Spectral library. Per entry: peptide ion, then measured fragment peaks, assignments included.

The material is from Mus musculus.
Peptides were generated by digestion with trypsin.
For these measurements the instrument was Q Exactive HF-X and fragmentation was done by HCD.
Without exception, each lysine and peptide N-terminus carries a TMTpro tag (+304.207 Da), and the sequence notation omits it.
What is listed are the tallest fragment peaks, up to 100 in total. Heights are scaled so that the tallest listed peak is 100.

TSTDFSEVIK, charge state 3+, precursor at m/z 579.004
110.072	20	?
112.369	15	?
120.082	100	Imm-F
122.696	15	?
123.935	12	?
159.092	18	?
159.800	14	?
174.063	14	?
207.652	13	?
211.316	83	?
211.325	54	?
217.083	20	?
233.837	16	?
242.115	64	?
256.732	14	?
287.945	15	?
302.338	26	?
355.200	15	?
377.261	15	?
406.439	15	?
451.326	95	y1
456.789	15	?
480.290	17	?
493.294	13	b2
505.254	14	?
515.297	41	?
539.366	14	?
564.409	73	y2
576.339	15	b3-H2O
594.349	22	b3
709.376	98	b4
720.143	16	?
797.385	17	?
856.444	16	b5
925.462	17	b6-H2O
982.548	15	?
1044.535	16	?
1072.517	24	b7
1081.549	15	?
1116.768	19	?
1337.767	18	?
1384.577	18	?
1572.196	18	?
Assignment confidence: 99%

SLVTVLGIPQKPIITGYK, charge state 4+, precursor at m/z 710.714
110.072	13	?
115.088	9	?
120.082	12	?
136.077	42	Imm-Y
143.119	6	?
159.093	15	?
175.120	10	?
179.177	6	?
183.114	8	int VT-H2O
183.150	28	int IP-CO
198.125	7	int PQ-CO
201.124	6	int VT
211.145	28	int IP
226.120	25	int PQ
229.120	6	?
233.188	17	?
234.185	10	?
240.099	8	?
241.083	6	?
258.110	7	?
302.327	15	?
302.341	7	?
305.223	38	?
316.710	8	?
329.719	31	?
344.227	58	?
353.232	15	?
379.763	9	?
388.296	41	?
392.254	8	b1
393.761	66	?
402.765	10	?
405.324	8	?
418.306	19	?
419.740	10	?
420.790	12	?
434.787	6	?
441.269	6	?
442.278	12	?
451.328	67	y1
459.308	13	?
487.820	10	?
505.339	32	b2
507.270	6	?
532.345	8	?
538.358	13	?
566.352	9	?
576.411	10	a3
578.308	18	?
581.372	10	?
585.038	8	y10+++
589.373	25	?
604.408	56	b3
614.392	21	y2
623.376	9	?
630.434	14	?
632.361	7	?
633.355	30	?
634.361	32	?
643.455	9	int KPI
658.430	52	int PQK
661.429	11	?
671.415	49	y3
674.396	9	?
686.438	7	?
687.445	69	b4-H2O
693.335	11	?
705.455	100	b4
718.415	10	?
730.937	9	?
764.499	14	y8++
772.462	66	y4
776.530	10	a5
786.513	27	b5-H2O
793.406	6	?
796.488	6	?
804.524	98	b5
828.534	9	y9++
837.986	16	?
838.474	31	?
862.496	6	?
868.566	14	int PQKPI
876.552	7	?
877.057	90	y10++
879.437	11	?
885.547	26	y5
890.494	19	?
917.609	26	b6
950.474	15	?
973.621	7	?
974.631	96	b7
981.647	13	int PQKPII
1017.558	9	?
1066.588	22	?
1087.715	13	b8
1095.686	60	y7
1281.673	6	?
1590.965	9	?
1591.970	41	?
1594.974	6	?
Assignment confidence: 99%

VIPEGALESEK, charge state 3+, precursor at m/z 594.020
110.072	9	?
113.085	8	?
149.760	11	?
159.136	7	?
199.108	8	int PE-CO
227.103	13	int PE
244.654	9	?
247.573	8	?
284.124	40	int PEG
287.514	8	?
291.312	8	?
302.664	30	?
305.215	11	tag ion
307.714	10	?
315.751	7	?
332.705	8	?
354.975	8	?
374.278	10	?
400.746	17	?
404.283	43	b1
418.325	9	?
451.321	45	y1
517.368	100	b2
580.364	12	y2
589.532	8	?
667.396	34	y3
796.438	14	y4
800.484	37	b5
871.520	33	b6
981.053	9	?
1095.180	9	?
1099.201	10	?
1624.300	9	?
1778.905	13	?
1792.962	9	?
Assignment confidence: 99%

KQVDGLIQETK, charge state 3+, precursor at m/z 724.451
110.073	41	?
114.093	16	?
116.072	5	?
119.051	10	?
120.082	4	?
125.073	4	?
136.077	100	?
143.083	7	?
150.060	5	?
157.063	4	?
166.063	6	?
167.083	4	?
171.078	8	?
173.131	5	?
173.152	8	?
175.121	12	?
176.162	12	?
189.089	5	?
193.099	5	?
198.090	4	?
200.105	5	?
216.100	6	?
223.110	13	?
230.173	89	?
235.121	8	?
248.197	6	?
251.106	8	?
267.111	7	?
292.132	6	?
294.195	5	?
294.696	13	?
302.120	4	?
302.642	6	?
305.218	54	tag ion
321.212	4	?
323.228	51	?
343.223	15	?
348.262	4	?
349.155	5	?
369.267	5	b1++
374.240	4	?
376.256	12	?
388.292	20	?
408.709	5	?
419.264	15	?
420.244	17	?
420.703	5	?
434.263	4	?
440.288	22	?
445.277	4	?
451.325	73	y1
468.282	19	?
476.284	5	?
477.266	8	?
518.331	10	y6++
519.814	4	?
530.317	5	?
540.344	21	b4++
548.379	5	?
552.373	19	y2
560.305	12	?
568.854	15	b5++
583.837	5	?
588.386	14	?
589.374	5	?
594.294	9	?
597.322	4	?
605.328	7	?
611.402	17	?
614.390	7	?
624.898	4	?
625.398	29	b6++
640.386	4	?
681.418	12	y3
681.940	8	b7++
685.438	22	?
737.525	4	b1
745.974	5	b8++
749.425	4	?
791.462	4	y4-H2O
792.449	4	y4-NH3
809.476	12	y4
820.446	9	?
821.437	4	?
922.561	14	y5
925.559	5	?
943.476	4	?
980.492	13	?
1007.612	16	?
1079.676	4	b4
1092.669	15	y7
1136.698	4	b5
1207.701	5	y8
1249.779	5	b6
1289.665	5	?
1290.644	6	?
1292.652	10	?
1857.089	9	?
1861.086	6	?
1863.089	6	?
Assignment confidence: 99%